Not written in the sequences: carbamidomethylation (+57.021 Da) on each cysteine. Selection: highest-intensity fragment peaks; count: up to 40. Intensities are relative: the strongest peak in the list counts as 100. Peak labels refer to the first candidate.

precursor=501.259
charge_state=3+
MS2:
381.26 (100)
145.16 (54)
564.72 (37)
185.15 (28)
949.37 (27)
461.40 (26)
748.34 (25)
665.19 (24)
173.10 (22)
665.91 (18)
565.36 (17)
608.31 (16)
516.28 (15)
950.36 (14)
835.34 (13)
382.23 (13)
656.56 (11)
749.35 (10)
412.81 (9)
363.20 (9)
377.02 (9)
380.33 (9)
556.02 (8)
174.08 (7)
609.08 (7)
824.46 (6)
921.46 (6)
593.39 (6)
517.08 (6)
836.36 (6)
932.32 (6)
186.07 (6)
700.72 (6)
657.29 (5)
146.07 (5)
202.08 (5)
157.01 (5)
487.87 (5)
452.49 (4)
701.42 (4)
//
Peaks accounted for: 185.15 [y1 +R(+10.01)], 381.26 [y3 +PV], 593.39 [y5 +PD], 380.33 [y6++ +R(+10.01)], 487.87 [y9++ +SGA], 516.28 [y10++ +G], 564.72 [y11++ +P], 377.02 [y11+++], 608.31 [y12++ +S], 665.19 [y13++ +N], 173.10 [b2 +TA], 556.02 [y11-H2O++], 656.56 [y13-H2O++], 145.16 [a2], 363.20 [y3-H2O or b9-H2O++], 382.23 [y3 13C]
Candidate peptides:
1) TANSPGSGAR(+10.01)PDPVR(+10.01): 99%
Calculated monoisotopic mass: 1500.7548 Da; Explained intensity: 60%; Protein match: Probable ATP-dependent RNA helicase DDX10 (DDX10, Q13206); Position in protein: 4-18; Protein's organism: Homo sapiens; Measured neutral mass: 1500.755 Da; Order not shown by the fragments: T1-A2, S7-A9, P11-D12, P13-V14

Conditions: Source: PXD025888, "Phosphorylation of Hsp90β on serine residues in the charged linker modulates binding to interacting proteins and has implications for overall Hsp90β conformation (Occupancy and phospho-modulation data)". The biological material was derived from Homo sapiens. Instrument for these spectra: Orbitrap Fusion. Low-resolution MS/MS; allow 0.5 m/z on fragment masses.